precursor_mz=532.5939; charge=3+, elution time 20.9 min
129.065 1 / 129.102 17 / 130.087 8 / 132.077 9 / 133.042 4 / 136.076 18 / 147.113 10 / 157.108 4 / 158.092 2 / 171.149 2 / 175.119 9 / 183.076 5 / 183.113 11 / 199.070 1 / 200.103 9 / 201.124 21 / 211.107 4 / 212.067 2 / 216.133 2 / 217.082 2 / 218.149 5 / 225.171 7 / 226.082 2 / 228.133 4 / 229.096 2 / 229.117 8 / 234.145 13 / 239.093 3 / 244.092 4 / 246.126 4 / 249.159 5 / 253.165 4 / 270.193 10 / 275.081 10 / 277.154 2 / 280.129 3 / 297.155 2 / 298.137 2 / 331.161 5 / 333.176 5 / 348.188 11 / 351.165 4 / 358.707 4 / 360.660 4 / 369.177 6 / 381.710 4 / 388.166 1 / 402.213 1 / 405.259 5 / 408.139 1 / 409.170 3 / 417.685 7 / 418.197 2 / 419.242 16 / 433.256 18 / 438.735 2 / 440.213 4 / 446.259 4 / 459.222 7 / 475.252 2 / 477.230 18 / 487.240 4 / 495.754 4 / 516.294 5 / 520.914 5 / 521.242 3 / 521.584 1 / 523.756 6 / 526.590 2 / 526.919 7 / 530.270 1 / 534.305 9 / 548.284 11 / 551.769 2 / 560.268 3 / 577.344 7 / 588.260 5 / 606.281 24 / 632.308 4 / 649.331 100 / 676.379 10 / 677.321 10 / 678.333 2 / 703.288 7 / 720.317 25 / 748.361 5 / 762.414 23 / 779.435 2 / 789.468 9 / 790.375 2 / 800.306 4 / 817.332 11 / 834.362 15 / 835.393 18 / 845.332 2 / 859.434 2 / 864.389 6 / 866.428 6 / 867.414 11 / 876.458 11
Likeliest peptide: RLYTDLNNEENSK
Reliability: confident
Modifications: none | Chemical formula: C66H106N20O26 | Calculated monoisotopic mass: 1594.7587 Da | From protein: B box-type domain-containing protein (DDB_G0283255, Q54RD1) | Location: 430-442 | Order not shown by the fragments: R1-L2
Assignments: {"147.113": "y1", "234.145": "y2", "348.188": "y3", "477.230": "y4", "720.317": "y6", "360.660": "y6++", "834.362": "y7", "417.685": "y7++", "270.193": "b2", "433.256": "b3", "534.305": "b4", "649.331": "b5", "762.414": "b6", "381.710": "b6++", "876.458": "b7", "438.735": "b7++", "495.754": "b8++", "129.102": "y1-H2O", "130.087": "y1-NH3", "216.133": "y2-H2O", "331.161": "y3-NH3", "459.222": "y4-H2O", "588.260": "y5-H2O", "703.288": "y6-NH3", "817.332": "y7-NH3", "409.170": "y7-NH3++", "253.165": "b2-NH3", "516.294": "b4-H2O", "632.308": "b5-NH3", "859.434": "b7-NH3", "487.240": "b8-NH3++", "405.259": "a3", "526.590": "prec-H2O+++", "526.919": "prec-NH3+++", "199.070": "int(TD-H2O)", "201.124": "int(DL-CO)", "217.082": "int(TD)", "226.082": "int(NE-H2O)", "228.133": "int(LN)", "229.096": "int(NN)", "229.117": "int(DL)", "244.092": "int(NE)", "249.159": "int(LY-CO)", "277.154": "int(LY)", "136.076": "Y immonium"}

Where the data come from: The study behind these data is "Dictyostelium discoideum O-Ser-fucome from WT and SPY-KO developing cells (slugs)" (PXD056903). Sample: Dictyostelium discoideum. O-fucosylated proteins of Dictyostelium discoideum slugs were captured by immunoprecipitation with anti-O-Ser-fucose antibodies. Wild-type AX3 was compared with a spy knockout lacking the O-fucosyltransferase, using three biological replicates with three technical replicates each. Sample details: strain: AX3; genotype: wild type; treatment: immunoprecipitation with anti-O-Ser-fucose antibody; extract: anti-FOS immunoprecipitate. Proteolysis: trypsin. For these measurements the instrument was Q Exactive Plus and fragmentation was done by HCD.